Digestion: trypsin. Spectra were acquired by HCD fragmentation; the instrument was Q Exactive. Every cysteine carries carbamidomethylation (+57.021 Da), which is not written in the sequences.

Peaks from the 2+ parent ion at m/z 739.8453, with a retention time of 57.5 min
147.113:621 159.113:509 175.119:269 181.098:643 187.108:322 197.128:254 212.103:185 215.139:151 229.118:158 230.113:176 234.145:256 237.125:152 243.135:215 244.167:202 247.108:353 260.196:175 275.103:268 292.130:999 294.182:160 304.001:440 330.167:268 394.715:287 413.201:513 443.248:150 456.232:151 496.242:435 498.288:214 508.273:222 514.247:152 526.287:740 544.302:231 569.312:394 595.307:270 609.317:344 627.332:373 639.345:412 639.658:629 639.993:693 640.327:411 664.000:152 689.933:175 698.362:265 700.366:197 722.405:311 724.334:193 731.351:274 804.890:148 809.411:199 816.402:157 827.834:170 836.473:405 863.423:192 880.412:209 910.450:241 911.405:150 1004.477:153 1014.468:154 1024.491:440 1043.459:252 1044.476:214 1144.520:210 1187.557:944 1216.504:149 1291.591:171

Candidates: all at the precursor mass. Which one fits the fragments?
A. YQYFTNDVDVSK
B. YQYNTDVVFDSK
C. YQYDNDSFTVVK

B, YQYNTDVVFDSK.

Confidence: very high, 99%
Assignments: y1 147.113; y2 234.145; b2-NH3 275.103; b2 292.130; y4 496.242; y5 595.307; y7 809.411; y8 910.450; y9 1024.491; y10 1187.557